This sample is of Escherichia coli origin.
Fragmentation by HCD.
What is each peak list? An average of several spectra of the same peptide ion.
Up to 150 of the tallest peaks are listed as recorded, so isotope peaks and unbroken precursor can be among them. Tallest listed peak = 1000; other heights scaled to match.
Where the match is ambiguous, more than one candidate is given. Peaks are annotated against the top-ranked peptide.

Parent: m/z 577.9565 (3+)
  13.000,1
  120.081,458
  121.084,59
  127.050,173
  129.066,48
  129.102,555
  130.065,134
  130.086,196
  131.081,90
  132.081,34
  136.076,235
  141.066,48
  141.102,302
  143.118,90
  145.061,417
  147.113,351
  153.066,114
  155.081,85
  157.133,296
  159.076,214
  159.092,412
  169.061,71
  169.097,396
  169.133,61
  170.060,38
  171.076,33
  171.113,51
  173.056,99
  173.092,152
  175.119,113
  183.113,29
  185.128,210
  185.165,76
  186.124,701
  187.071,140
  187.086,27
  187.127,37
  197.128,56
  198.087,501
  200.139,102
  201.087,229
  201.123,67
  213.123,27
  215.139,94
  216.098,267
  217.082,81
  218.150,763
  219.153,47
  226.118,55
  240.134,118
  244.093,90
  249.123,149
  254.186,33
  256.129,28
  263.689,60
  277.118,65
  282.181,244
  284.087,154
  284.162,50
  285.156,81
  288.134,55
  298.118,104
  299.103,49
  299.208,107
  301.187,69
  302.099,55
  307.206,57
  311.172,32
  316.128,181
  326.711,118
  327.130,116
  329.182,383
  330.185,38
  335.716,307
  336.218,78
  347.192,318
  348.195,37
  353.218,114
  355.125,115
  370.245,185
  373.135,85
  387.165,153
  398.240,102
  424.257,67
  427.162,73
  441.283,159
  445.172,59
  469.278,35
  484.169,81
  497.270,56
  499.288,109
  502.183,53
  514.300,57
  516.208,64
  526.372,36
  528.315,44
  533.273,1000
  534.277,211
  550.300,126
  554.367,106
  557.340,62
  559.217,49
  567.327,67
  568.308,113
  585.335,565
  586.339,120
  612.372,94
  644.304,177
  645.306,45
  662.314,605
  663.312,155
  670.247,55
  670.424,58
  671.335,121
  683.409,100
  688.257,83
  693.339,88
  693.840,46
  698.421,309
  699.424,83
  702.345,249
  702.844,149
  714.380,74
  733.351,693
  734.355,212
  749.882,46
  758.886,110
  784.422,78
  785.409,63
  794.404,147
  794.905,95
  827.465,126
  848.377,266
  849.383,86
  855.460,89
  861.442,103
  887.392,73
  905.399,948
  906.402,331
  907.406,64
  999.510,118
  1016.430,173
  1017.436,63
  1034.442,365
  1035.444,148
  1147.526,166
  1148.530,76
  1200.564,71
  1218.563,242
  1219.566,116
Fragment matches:
175.119,y1+
514.300,y4+
585.335,y5+
999.510,y9+
533.273,b4+
662.314,b5+
733.351,b6+
1147.526,b10+
1218.563,b11+
497.270,y4-NH3+
567.327,y5-H2O+
568.308,y5-NH3+
644.304,b5-H2O+
302.099,internal-DDA
136.076,Imm-Y
534.277,b4+ isotope
586.339,y5+ isotope
645.306,b5-H2O+ isotope
663.312,b5+ isotope
734.355,b6+ isotope
1148.530,b10+ isotope
1219.566,b11+ isotope
Shortlist: {"YQQLEAALDDAPEIR": "90%"}
PTMs: none
Elemental formula: C75H118N20O27
Calculated mass: 1730.8475 Da
Cleavages seen: 6 of 14